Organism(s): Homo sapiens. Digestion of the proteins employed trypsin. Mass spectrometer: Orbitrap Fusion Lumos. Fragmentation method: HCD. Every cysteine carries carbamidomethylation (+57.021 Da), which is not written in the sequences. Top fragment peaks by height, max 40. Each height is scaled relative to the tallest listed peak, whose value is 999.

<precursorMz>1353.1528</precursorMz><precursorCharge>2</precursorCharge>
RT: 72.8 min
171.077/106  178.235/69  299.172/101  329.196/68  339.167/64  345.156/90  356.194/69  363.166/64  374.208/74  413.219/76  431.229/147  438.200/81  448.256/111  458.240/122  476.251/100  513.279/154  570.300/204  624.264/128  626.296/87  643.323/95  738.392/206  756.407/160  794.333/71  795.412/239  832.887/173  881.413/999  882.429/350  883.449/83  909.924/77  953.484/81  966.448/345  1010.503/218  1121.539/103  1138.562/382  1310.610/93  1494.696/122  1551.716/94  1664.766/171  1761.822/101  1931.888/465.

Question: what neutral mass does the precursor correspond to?
2704.291 Da; that is (m/z − 1.00728) times 2.

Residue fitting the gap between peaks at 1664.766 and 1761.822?
The observed gap, 97.056, agrees with the residue mass of proline (P), 97.053.

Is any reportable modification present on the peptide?
Yes. On the peptide: oxidation on P9 and oxidation on P12.

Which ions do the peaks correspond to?
329.196 -> y3 +GPR, 513.279 -> y5 +PS, 570.300 -> y6 +G, 738.392 -> y8 +PA, 795.412 -> y9 +G, 953.484 -> y11 +AS, 1010.503 -> y12 +G, 1138.562 -> y13 +Q, 1310.610 -> y15 +GD, 1494.696 -> y17 +PS, 1551.716 -> y18 +G, 1664.766 -> y19 +P(ox), 832.887 -> y19 2+, 1761.822 -> y20 +P, 881.413 -> y20 2+, 909.924 -> y21 2+ +G, 1931.888 -> y22 +P(ox), 966.448 -> y22 2+, 363.166 -> b4, 476.251 -> b5 +L, 1121.539 -> y13-NH3, 345.156 -> b4-H2O, 458.240 -> b5-H2O, 643.323 -> b7-H2O, 756.407 -> b8-H2O, 448.256 -> a5, 171.077 -> internal P(ox)G, 299.172 -> internal GLQ, 339.167 -> internal PSGP, 356.194 -> internal GLQG, 438.200 -> internal P(ox)GPP(ox)G

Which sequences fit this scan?
GFTGLQGLP(ox)GPP(ox)GPSGDQGASGPAGPSGPR (0.90)